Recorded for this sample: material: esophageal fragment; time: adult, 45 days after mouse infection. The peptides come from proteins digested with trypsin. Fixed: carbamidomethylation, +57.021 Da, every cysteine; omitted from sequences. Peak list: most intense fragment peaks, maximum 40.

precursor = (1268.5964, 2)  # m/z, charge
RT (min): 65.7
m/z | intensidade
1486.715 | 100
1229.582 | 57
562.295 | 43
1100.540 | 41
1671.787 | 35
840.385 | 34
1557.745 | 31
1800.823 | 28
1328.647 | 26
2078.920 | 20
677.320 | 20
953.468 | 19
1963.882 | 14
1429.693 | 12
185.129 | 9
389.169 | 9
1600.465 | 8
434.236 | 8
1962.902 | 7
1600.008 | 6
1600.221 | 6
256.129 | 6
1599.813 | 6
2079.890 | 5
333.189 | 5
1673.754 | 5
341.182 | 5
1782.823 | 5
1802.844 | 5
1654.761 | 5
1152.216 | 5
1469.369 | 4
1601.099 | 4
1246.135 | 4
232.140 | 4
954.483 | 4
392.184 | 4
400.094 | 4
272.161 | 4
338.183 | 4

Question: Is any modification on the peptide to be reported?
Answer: No reportable modification.

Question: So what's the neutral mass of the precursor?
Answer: With 1.00728 as the proton mass, (m/z − 1.00728) × 2 = 2535.178 Da.

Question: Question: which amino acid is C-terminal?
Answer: The residue is arginine (R).

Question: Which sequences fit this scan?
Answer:
  LASSVDYENAGTVEFLYDQTTGR | 0.99

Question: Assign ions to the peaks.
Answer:
ion	m/z
y13	1486.715
y10	1229.582
y5	562.295
y9	1100.540
y15	1671.787
y7	840.385
y14	1557.745
y16	1800.823
y11	1328.647
y18	2078.920
y6	677.320
y8	953.468
y17	1963.882
y12	1429.693
b2	185.129
int(SSVD)	389.169
y4	434.236
y3	333.189
b4-H2O	341.182
y16-H2O	1782.823
y15-NH3	1654.761
y2	232.140
int(LYD)	392.184
b3	272.161

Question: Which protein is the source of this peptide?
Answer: Pyruvate carboxylase (A0A3Q0KND4), residues 305 to 327; it is shared, with other genes numbering 1.

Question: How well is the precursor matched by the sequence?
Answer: The calculated m/z equals 1268.5955; accordingly, the error equals +0.7 ppm.

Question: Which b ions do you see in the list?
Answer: b2 and b3.